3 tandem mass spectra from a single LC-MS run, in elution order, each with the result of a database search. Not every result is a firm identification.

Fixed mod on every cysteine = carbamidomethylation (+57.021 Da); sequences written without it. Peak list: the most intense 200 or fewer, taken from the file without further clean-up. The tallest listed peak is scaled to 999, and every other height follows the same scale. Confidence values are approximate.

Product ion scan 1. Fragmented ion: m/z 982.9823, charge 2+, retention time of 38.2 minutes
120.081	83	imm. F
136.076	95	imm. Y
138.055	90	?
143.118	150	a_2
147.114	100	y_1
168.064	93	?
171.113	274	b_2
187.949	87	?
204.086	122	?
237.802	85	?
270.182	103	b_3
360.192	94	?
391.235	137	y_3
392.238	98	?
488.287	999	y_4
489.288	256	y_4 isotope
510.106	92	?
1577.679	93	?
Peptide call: AVVTQQDLDDTYQPPFK
Chance of being right: 0.90
Could also be: none in contention
Mods: none

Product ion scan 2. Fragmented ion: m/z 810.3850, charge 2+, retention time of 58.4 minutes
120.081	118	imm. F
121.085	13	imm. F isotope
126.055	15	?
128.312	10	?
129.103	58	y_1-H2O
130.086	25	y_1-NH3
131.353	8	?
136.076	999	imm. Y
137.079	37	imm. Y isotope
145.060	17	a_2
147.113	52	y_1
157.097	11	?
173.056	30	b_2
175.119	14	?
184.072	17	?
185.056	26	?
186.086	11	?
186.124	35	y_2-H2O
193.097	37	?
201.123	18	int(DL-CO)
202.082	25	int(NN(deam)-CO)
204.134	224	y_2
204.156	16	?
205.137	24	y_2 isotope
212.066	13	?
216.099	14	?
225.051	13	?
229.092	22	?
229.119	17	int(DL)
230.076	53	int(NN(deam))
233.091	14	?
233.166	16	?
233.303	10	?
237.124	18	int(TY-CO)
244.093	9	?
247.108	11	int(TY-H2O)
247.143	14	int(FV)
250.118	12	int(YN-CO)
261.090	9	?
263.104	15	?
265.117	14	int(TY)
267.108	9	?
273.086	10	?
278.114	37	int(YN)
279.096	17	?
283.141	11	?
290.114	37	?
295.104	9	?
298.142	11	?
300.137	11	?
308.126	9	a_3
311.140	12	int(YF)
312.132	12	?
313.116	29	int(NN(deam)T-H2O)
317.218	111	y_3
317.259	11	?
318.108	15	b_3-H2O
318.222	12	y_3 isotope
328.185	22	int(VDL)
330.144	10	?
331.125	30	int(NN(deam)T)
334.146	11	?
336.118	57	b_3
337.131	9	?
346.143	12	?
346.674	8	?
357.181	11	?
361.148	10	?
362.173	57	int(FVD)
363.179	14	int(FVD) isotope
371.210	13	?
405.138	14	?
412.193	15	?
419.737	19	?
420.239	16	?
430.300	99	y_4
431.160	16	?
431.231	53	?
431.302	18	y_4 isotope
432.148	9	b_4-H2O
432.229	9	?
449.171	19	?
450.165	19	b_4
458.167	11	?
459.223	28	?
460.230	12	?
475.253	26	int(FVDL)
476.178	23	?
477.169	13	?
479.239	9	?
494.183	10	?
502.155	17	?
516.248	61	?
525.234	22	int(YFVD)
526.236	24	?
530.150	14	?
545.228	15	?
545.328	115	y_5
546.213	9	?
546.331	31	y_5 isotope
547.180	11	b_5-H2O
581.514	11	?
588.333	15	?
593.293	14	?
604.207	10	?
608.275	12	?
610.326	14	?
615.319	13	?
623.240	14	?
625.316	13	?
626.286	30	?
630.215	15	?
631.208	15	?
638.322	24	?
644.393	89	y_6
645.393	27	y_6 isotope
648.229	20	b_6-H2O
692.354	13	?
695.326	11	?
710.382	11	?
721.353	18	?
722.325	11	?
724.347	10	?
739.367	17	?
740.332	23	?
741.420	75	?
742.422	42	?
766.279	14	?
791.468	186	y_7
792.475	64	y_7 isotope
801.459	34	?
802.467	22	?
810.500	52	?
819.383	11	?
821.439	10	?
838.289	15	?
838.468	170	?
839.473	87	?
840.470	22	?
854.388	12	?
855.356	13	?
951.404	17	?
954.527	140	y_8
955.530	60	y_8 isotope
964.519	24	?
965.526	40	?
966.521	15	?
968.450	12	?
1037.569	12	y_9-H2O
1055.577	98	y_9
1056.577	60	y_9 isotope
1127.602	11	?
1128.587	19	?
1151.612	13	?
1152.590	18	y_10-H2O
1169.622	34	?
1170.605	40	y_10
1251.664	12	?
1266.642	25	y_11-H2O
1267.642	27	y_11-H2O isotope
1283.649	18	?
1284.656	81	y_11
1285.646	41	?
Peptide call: DGYNN(deam)TYFVDLLGK
Chance of being right: 0.55
Could also be: DGYN(deam)NTYFVDLLGK - 0.40

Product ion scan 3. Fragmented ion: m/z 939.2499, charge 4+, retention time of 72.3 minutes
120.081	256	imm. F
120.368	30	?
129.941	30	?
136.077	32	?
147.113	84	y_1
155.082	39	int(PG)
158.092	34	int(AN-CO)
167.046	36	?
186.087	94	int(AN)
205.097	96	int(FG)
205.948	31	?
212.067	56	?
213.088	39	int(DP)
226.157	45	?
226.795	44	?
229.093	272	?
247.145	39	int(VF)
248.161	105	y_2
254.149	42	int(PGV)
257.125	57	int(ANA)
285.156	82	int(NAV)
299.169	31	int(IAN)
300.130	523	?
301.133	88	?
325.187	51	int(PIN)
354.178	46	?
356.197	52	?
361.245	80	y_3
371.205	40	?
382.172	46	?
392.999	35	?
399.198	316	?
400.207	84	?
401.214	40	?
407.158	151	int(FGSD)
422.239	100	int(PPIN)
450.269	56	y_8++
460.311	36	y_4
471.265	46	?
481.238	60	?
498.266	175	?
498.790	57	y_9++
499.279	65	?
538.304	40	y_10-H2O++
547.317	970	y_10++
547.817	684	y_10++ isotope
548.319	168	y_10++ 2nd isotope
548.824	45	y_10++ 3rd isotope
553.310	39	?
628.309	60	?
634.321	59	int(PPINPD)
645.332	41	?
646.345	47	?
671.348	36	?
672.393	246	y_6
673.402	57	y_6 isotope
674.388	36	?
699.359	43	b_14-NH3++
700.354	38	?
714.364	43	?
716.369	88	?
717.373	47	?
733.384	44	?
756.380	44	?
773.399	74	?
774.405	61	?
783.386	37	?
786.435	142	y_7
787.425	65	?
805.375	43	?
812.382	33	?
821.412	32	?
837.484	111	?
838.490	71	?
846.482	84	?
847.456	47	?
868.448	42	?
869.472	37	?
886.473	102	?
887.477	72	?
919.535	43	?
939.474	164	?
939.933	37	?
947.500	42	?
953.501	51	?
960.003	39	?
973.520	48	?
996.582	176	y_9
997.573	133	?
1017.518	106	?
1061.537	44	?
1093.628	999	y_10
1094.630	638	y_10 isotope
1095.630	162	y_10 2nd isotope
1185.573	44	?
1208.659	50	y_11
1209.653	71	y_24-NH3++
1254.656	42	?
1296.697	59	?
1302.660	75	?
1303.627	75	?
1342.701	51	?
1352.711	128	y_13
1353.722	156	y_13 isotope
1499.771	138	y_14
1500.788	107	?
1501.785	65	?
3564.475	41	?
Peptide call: KN(deam)AVVFAGLSSQNPGVITIANAVFGSDPPINPDVLTK picked at isotope +2
Chance of being right: 0.35
Could also be: KNAVVFAGLSSQN(deam)PGVITIANAVFGSDPPINPDVLTK picked at isotope +2 - 0.25; KNAVVFAGLSSQNPGVITIAN(deam)AVFGSDPPINPDVLTK picked at isotope +2 - 0.15; KNAVVFAGLSSQNPGVITIANAVFGSDPPINPDVLTK picked at isotope +3 - 0.05

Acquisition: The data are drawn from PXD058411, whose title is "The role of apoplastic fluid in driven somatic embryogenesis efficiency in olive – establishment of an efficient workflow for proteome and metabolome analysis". This sample is of Olea europaea subsp. europaea origin. Conditioned medium centrifuged, filtered (0.45/0.22 µm), lyophilized, TCA/acetone precipitated (or loaded directly), S-Trap trypsin digestion, C18 StageTip cleanup; nanoLC on 50 cm C18, 90 min gradient, Orbitrap Exploris 240 positive DDA top20 HCD. Experimental condition: strain: cultivar Galega vulgar, embryogenic line; material: conditioned culture medium (secretome). Cleaved with trypsin. Recorded on Orbitrap Exploris 240.